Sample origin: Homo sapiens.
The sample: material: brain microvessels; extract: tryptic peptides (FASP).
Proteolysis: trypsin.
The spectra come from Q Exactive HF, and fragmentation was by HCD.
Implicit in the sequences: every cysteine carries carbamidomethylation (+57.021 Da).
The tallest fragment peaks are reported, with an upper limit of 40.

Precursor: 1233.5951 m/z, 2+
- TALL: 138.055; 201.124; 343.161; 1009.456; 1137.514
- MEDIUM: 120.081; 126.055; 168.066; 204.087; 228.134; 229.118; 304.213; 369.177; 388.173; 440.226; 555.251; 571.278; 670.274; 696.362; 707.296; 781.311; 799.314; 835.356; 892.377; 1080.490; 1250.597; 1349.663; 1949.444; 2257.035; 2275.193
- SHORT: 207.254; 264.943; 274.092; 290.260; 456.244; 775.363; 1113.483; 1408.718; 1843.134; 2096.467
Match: DLNLDGFNDIVIGAPLEDDHGGAV
Confidence: very high, 99%
Mods: none
Theoretical neutral mass: 2465.1710 Da
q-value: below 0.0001
Neutral mass: 2465.176 Da
Cleavage: one end was not made by the enzyme
Residues whose order the peaks leave open: D1-L2, G6-F7, N8-I10, P15-L16, H20-V24
Peak annotations:
y5	440.23
y6	555.25
y7	670.27
y8	799.31
y10	1009.46
y11	1080.49
y12	1137.51
y13	1250.60
y14	1349.66
b2	229.12
b3	343.16
b4	456.24
b5	571.28
b7	775.36
y3-18	228.13
y8-18	781.31
a2	201.12
internal PLEDDH	707.30
Imm-F	120.08